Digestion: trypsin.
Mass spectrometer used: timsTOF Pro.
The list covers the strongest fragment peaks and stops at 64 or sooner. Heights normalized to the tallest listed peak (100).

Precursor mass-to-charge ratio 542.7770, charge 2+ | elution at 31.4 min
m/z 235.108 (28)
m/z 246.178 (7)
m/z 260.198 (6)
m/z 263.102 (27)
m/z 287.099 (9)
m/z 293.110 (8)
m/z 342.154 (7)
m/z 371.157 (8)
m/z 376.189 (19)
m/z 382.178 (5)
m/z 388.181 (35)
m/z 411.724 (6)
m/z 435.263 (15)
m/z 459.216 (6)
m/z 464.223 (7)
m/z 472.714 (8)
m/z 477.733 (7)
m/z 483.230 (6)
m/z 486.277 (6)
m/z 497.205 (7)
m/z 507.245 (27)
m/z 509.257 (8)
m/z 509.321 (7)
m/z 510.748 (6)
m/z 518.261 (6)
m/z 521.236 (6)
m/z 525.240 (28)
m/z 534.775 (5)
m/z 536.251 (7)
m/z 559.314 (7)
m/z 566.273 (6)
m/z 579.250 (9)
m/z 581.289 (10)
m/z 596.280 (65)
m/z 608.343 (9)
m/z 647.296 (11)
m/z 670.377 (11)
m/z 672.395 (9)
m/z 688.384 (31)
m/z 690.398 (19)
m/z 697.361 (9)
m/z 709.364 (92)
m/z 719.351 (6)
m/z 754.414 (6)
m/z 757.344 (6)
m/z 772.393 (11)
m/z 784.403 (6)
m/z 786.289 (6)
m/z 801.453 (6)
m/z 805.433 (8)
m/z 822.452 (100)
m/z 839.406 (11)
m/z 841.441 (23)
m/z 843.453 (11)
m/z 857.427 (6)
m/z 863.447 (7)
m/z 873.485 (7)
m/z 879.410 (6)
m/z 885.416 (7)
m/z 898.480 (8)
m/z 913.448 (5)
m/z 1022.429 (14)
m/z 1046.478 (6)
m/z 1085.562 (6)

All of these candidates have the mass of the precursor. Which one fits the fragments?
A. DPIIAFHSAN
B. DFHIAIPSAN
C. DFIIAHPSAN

C
Totals of matched b and y ions: 0 for A, 5 for B and 9 for C.

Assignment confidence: very high, 99%
Marked peaks: [(388.181, "y4"), (525.240, "y5"), (596.280, "y6"), (709.364, "y7"), (822.452, "y8"), (411.724, "y8^2+"), (263.102, "b2"), (376.189, "b3"), (697.361, "b6"), (371.157, "y4-17"), (579.250, "y6-17"), (805.433, "y8-17"), (863.447, "b8-18"), (235.108, "a2")]